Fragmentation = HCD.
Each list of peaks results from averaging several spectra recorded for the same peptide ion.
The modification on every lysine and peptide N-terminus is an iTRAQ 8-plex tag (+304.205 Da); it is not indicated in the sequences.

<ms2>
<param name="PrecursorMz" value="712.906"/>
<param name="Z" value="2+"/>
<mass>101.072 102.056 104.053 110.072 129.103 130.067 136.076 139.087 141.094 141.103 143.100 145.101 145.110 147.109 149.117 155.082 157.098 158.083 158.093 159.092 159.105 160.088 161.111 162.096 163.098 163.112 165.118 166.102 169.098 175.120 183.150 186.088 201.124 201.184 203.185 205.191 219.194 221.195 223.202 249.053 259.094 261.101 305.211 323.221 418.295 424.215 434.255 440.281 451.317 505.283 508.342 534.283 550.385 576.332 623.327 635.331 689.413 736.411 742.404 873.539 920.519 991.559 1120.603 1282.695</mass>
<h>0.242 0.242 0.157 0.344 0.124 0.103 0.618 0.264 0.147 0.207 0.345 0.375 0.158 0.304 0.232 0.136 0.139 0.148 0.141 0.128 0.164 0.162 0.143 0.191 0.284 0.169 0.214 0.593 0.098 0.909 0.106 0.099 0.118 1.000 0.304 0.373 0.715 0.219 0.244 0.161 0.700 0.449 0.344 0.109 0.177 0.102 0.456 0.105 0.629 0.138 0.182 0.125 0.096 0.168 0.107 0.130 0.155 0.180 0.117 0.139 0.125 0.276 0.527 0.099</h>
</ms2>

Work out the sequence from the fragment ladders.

The precursor appears at m/z 712.906 with charge 2+; its neutral mass is 1423.797 Da.

y ladder as read from the C-terminus, with water plus a proton (19.018) as the base:
y1 175.120: +156.102 = R
y(n) 623.327: +448.207 = an unresolved gap
y(n) 736.411: +113.084 = L/I
y(n) 920.519: +184.108 = possibly A + L/I
y(n) 991.559: +71.040 = A
What is left from the last y ion to MH+: 433.25 = E with the terminal +304.21

In the b series, reading runs from the N-terminus and begins at a proton (1.007):
b1 434.255: +433.248 = E with the terminal +304.21
b2 505.283: +71.028 = A
b3 576.332: +71.049 = A
b4 689.413: +113.081 = L/I
b6 873.539: +184.126 = possibly A + L/I

The complement of y 623.327 lies 71.05 from b 873.539: A
The complement of y 175.120 lies 377.15 from b 873.539: an unresolved gap

So far the sequence reads EAALLA[377.15]R, with masses in place of the unread parts. Each L may be isoleucine.

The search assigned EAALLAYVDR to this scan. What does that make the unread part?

The gap of 377.15 is YVD, calculated 377.159.
Its calculated mass is 1423.798 Da, and the precursor gives 1423.797.

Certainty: near certain
Ion assignments: {"imm E": 102.056, "imm Y": 136.076, "y1-NH3": 158.093, "y1": 175.120, "whole tag": 305.211, "b1": 434.255, "b2": 505.283, "b3": 576.332, "y5": 623.327, "b4": 689.413, "y6": 736.411, "b6": 873.539, "y8": 920.519, "y9": 991.559}